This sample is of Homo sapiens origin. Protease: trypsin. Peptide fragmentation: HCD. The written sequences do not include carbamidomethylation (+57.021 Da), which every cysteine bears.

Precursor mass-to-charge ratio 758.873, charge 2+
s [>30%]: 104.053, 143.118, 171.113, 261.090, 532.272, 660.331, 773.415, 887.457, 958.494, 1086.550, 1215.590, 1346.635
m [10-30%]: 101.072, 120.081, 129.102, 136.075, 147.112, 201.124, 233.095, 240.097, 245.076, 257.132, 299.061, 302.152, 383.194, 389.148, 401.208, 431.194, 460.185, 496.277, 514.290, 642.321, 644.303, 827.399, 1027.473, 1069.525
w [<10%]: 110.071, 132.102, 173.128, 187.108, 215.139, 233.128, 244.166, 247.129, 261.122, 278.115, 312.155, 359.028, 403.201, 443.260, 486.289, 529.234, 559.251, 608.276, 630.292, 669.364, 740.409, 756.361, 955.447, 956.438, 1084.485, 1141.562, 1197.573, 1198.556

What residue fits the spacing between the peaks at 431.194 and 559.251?
The difference is 128.057, which corresponds to glutamine (Q), residue mass 128.059.

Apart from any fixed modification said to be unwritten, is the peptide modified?
Nope.

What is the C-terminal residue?
That is leucine or isoleucine (L/I).

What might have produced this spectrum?
AVMEQANLQREDI, probability 0.99

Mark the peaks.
{"y1": 132.102, "y2": 247.129, "y4": 532.272, "y5": 660.331, "y6": 773.415, "y7": 887.457, "y8": 958.494, "y9": 1086.550, "y10": 1215.590, "y11": 1346.635, "b2": 171.113, "b3": 302.152, "b4": 431.194, "b5": 559.251, "b6": 630.292, "y5-H2O": 642.321, "y9-NH3": 1069.525, "y10-H2O": 1197.573, "a2": 143.118, "a4": 403.201, "int. ME-CO": 233.095, "int. ED": 245.076, "int. ME": 261.090, "int. MEQ": 389.148, "int. MEQA": 460.185, "int. QRED": 529.234, "Imm-Q": 101.072, "Imm-M": 104.053}

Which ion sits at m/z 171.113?
m/z 171.113 is due to b2, that is, the first 2 residues (AV), charge 1+.

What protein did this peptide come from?
Heat shock 70 kDa protein 4L (HSPA4L, O95757), residues 323 to 335.

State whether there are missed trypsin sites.
missed=1; after R10.

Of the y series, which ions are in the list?
y1, y2, y4, y5, y6, y7, y8, y9, y10 and y11.